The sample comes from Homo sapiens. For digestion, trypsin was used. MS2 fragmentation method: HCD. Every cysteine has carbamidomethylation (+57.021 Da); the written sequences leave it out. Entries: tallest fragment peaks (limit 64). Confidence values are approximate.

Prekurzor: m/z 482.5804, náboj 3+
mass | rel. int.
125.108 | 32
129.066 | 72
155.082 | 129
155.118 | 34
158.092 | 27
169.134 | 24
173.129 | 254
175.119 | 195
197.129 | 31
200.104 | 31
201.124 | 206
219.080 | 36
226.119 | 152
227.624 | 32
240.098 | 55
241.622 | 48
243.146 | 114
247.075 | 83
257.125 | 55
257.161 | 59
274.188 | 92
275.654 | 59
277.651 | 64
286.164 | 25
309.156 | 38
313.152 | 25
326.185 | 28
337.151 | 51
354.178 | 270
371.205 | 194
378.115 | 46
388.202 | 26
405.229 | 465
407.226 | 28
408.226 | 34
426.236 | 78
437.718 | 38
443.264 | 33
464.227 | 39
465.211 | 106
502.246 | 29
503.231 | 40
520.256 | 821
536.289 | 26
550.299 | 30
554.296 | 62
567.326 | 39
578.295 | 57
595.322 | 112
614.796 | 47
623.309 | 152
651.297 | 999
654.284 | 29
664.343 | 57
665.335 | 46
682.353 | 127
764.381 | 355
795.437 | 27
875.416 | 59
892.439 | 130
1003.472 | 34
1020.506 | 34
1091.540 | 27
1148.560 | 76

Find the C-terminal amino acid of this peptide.
That is arginine (R).

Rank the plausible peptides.
LSPGAQQLMDMVR (0.99)

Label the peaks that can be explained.
651.30 is y5, 520.26 is y4, 405.23 is y3, 764.38 is y6, 354.18 is int. PGAQ, 173.13 is a2, 201.12 is b2, 175.12 is y1, 623.31 is y11^2, 226.12 is int. PGA, 892.44 is y7, 155.08 is int. PG, 682.35 is b7, 595.32 is int. PGAQQL, 274.19 is y2, 247.08 is int. MD, 426.24 is b5, 1148.56 is y10, 129.07 is int. GA, 554.30 is b6, 875.42 is y7-17, 257.16 is y2-17, 664.34 is b7-18, 257.13 is int. QQ, 614.80 is y11-17^2, 378.12 is int. MDM, 503.23 is y4-17, 437.72 is y7-18^2, 219.08 is int. MD-28, 1003.47 is y8-17, 1020.51 is y8, 408.23 is b5-18, 200.10 is int. AQ, 502.25 is y4-18, 1091.54 is y9, 158.09 is y1-17, 795.44 is b8, 388.20 is y3-17, 536.29 is b6-18, 313.15 is int. SPGA

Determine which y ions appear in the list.
y1, y2, y3, y4, y5, y6, y7, y8, y9, y10 and y11.